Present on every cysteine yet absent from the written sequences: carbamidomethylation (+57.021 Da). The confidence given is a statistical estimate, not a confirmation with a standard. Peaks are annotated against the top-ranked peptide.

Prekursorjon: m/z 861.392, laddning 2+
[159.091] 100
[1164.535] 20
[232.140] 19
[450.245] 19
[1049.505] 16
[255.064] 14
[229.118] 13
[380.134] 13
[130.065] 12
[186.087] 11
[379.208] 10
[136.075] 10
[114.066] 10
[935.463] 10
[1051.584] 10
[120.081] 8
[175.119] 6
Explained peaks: 175.119 = y1; 232.140 = y2; 379.208 = y3; 450.245 = y4; 935.463 = y9; 1049.505 = y10; 1164.535 = y11; 186.087 = b2; 120.081 = imm F; 159.091 = imm W
Interpretation: ANWWDNGSNQVAFGR
Certainty: almost certain
Theoretical neutral mass: 1720.7706 Da
Matched intensity: 72%
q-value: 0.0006
Stretches of unproven order: A1-N2, G7-V11

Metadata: The sample was taken from Rattus norvegicus. Sample conditions: method: nanoLC-MS/MS, data-dependent acquisition, label-free. Proteolysis was carried out with trypsin.